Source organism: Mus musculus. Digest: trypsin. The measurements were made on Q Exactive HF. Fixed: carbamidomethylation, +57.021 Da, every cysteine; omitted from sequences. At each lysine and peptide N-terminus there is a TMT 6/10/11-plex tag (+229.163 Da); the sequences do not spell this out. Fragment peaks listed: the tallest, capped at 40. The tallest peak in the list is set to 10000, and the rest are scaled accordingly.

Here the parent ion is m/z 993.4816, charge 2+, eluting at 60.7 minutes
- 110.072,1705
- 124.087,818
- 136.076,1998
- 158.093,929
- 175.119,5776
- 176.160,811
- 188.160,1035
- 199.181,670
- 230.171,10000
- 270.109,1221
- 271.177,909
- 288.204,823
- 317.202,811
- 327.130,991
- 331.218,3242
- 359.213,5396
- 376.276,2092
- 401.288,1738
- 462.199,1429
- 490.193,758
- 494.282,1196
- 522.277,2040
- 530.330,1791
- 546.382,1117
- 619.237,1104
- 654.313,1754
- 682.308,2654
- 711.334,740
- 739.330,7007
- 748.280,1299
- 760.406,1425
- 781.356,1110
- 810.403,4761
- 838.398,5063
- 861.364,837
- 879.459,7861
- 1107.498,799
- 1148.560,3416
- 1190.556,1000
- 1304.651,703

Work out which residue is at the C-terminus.
Residue: arginine (R).

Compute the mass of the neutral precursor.
With 1.00728 as the proton mass, (m/z − 1.00728) × 2 = 1984.949 Da.

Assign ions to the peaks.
{"175.119": "y_1", "288.204": "y_2", "401.288": "y_3", "530.330": "y_4", "879.459": "y_7", "1148.560": "y_10", "1304.651": "y_12", "359.213": "b_1", "522.277": "b_2", "682.308": "b_3", "739.330": "b_4", "838.398": "b_5", "1107.498": "b_8", "158.093": "y_1-NH3", "271.177": "y_2-NH3", "331.218": "a_1", "494.282": "a_2", "654.313": "a_3", "711.334": "a_4", "810.403": "a_5", "270.109": "PGD internal", "327.130": "PGDG internal", "490.193": "PGDGY internal", "619.237": "PGDGYE internal", "136.076": "immonium Y", "230.171": "whole tag"}

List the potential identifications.
1. EYCGVPGDGYEELIR | confident, 99%

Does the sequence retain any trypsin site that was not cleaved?
The peptide contains none.

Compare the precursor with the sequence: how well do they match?
The m/z calculates to 993.4774, so the error is +4.2 ppm.

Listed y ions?
y1, y2, y3, y4, y7, y10 and y12.